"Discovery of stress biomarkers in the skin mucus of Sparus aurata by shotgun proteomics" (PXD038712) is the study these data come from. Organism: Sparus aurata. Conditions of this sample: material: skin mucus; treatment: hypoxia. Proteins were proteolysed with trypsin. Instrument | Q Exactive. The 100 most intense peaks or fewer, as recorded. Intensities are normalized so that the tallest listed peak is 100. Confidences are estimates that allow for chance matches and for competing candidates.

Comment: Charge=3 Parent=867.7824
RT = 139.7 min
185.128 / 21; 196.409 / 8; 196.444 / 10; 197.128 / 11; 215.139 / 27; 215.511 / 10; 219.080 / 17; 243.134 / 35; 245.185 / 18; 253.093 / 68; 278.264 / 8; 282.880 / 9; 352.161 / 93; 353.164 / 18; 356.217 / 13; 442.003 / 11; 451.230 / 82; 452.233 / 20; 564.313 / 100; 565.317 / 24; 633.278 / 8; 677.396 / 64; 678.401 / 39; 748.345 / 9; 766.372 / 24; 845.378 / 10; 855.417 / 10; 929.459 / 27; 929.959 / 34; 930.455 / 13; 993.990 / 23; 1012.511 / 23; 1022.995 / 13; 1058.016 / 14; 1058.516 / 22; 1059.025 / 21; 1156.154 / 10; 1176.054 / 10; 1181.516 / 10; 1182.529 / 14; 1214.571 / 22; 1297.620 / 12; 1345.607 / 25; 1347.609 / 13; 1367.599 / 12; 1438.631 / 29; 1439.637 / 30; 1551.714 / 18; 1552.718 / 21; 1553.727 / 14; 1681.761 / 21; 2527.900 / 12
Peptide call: DHVVILPENDERPSQQWAIELL
Reliability: probable
PTMs: none | Protein: Uncharacterized LOC115578787 (LOC115578787, A0A671VS94) | Observed mass: 2600.325 Da | Order not shown by the fragments: D1-H2, P7-Q16, W17-A18, I19-E20
Assigned peaks: b5 at 564.313, b3 at 352.161, b4 at 451.230, b2 at 253.093, b6 at 677.396, b6+i at 678.401, IE internal at 243.134, b16(2+)+i at 929.959, IE-CO internal at 215.139, b16(2+) at 929.459, b5+i at 565.317, b18(2+)+i at 1058.516, b18(2+)+2i at 1059.025, AI internal at 185.128, b4+i at 452.233, b3+i at 353.164, y2 at 245.185, b18(2+) at 1058.016, y3-H2O at 356.217, b16(2+)+2i at 930.455